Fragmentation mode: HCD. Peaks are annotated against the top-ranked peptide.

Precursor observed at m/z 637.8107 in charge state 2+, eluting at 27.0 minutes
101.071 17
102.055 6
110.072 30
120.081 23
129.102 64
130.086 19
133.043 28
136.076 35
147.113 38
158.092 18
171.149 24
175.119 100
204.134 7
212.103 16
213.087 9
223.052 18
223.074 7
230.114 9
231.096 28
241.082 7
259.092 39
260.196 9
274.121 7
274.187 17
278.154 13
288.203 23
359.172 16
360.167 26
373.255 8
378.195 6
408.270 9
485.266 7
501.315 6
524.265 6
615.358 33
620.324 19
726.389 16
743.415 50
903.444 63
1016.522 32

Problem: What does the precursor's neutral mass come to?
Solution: 1273.607 Da, i.e. (m/z − 1.00728) × 2.

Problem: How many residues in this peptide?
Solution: A total of 10 residues.

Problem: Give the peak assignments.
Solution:
  175.119 y1
  274.187 y2
  373.255 y3
  501.315 y4
  615.358 y5
  743.415 y6
  903.444 y7
  1016.522 y8
  259.092 b2
  158.092 y1-NH3
  726.389 y6-NH3
  241.082 b2-H2O
  102.055 a1
  231.096 a2
  274.121 internal LC(+57.02)
  101.071 imm(Q)
  133.043 imm(C(cam))

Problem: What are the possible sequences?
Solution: EELC(+57.02)QNQVVR, 99%

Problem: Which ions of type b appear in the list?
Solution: b2.

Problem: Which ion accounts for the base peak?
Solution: You are looking at y1 at m/z 175.119, which corresponds to the last residue (R), charge 1+.

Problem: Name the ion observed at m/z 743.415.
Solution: m/z 743.415 corresponds to y6, i.e. the last 6 residues (QNQVVR), charge 1+.